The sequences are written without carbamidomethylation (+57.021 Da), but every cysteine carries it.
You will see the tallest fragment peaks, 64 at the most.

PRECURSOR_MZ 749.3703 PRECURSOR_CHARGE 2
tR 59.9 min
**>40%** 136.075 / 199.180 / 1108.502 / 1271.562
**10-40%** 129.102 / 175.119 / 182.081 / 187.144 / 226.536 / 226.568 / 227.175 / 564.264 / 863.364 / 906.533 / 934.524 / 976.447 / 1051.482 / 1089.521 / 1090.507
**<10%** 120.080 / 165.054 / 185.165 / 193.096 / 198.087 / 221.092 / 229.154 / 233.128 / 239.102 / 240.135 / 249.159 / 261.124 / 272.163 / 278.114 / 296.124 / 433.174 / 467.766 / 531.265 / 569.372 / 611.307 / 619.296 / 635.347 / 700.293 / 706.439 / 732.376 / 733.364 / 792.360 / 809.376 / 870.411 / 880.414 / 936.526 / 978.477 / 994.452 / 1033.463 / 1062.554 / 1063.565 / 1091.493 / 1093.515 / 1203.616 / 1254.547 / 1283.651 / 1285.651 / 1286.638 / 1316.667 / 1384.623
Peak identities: Imm-Y 136.075, y1 182.081, a2 199.180, y2-H2O 221.092, b2 227.175, y2 239.102, y3-H2O 278.114, y3 296.124, y7-NH3 792.360, y7 809.376, y8 880.414, y9-H2O 976.447, y9 994.452, y10-H2O 1033.463, y10 1051.482, b10 1089.521, y11 1108.502, y12-NH3 1254.547, y12 1271.562, b13 1316.667
Assignment: LIYGGNAREDLGGY
P(correct): 0.99
Modifications: none
Monoisotopic mass: 1496.7260 Da
Precursor mass error: +0.1 ppm
Intensity explained: 62%
Backbone bonds with an ion: 10 of 13
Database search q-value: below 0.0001
Protein: L-glutamate gamma-semialdehyde dehydrogenase (Ferpe_1995, H9UEV0)
Protein positions: 392-405
Observed mass: 1496.726 Da
Termini: one end was not made by the enzyme
Order not fixed by the main ion series: R8-D10

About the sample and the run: Organism(s): Fervidobacterium pennivorans DSM 9078. Conditions of this sample: strain: DSM 9078; genome: CP003260. Protein cleavage by trypsin. Data acquired on Orbitrap Exploris 480.